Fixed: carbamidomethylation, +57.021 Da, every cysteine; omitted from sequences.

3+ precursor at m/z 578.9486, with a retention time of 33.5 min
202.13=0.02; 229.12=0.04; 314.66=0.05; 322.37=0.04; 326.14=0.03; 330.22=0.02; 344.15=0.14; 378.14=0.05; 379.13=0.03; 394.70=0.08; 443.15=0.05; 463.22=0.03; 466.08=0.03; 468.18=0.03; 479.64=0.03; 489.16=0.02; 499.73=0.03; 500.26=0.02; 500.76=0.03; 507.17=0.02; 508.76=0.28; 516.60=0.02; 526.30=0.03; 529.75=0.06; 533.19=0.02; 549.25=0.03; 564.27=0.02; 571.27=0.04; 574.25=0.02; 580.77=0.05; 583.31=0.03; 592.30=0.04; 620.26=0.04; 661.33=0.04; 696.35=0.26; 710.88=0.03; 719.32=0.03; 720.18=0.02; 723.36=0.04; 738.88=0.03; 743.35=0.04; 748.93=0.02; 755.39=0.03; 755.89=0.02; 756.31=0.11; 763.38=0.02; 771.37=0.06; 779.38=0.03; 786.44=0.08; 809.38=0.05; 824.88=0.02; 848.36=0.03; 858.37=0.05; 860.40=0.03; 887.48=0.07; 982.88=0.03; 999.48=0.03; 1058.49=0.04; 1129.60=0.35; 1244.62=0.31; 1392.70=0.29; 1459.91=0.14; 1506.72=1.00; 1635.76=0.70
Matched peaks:
* 394.70 = y7++
* 887.48 = y8 +V
* 508.76 = y9++ +E
* 1129.60 = y10 +I
* 1244.62 = y11 +D
* 696.35 = y12++ +F
* 1506.72 = y13 +D
* 1635.76 = y14 +E
* 229.12 = b2 +VE
* 344.15 = b3 +D
* 719.32 = b6 +FDI
* 848.36 = b7 +E
* 771.37 = y7-NH3
* 999.48 = y9-NH3
* 809.38 = y14-H2O++
* 326.14 = b3-H2O
* 507.17 = internal-EDFD
Peptide: VEDFDIEVGEDGVRR
Probability correct: 0.99
PTMs: none
Formula: C73H115N21O28
Monoisotopic mass: 1733.8220 Da
Precursor error: +1.1 ppm
Share of listed intensity explained: 63%
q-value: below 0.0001
Source protein: FAD-dependent dehydrogenase (CCNA_01490, A0A0H3C7H0)
Neutral mass: 1733.824 Da

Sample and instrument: The sample analysed here came from Caulobacter vibrioides NA1000. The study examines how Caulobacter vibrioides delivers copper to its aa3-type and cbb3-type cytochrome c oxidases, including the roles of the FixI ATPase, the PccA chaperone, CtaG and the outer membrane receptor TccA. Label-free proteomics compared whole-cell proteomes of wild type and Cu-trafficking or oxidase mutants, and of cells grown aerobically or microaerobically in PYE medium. The sample: strain: NA1000; material: whole cells. Proteolysis: trypsin. Measured on timsTOF Pro.